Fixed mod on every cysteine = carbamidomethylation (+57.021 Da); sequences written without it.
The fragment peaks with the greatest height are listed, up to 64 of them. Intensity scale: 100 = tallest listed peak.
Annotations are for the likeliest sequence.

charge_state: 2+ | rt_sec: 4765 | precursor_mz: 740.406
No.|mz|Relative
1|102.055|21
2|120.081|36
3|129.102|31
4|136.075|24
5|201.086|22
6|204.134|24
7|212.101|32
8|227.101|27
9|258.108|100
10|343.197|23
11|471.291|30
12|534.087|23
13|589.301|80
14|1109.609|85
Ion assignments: [(258.11, "b_3"), (1109.61, "y_11"), (129.10, "y_1-H2O"), (471.29, "y_5"), (227.10, "PE internal"), (204.13, "y_2"), (201.09, "b_2"), (102.06, "a_1")]
First choice: EAGLPEIEVAPVAGK (confidence 90%)
PTMs: none; Molecular formula: C66H110N16O22; Explained intensity: 61%; Cleavages seen: 5 of 14

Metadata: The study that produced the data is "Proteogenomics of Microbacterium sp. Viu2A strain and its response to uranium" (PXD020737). Source species: Microbacterium sp. Sample conditions: strain: Viu2A. Digestion enzyme: trypsin. Instrument of acquisition: Q Exactive HF.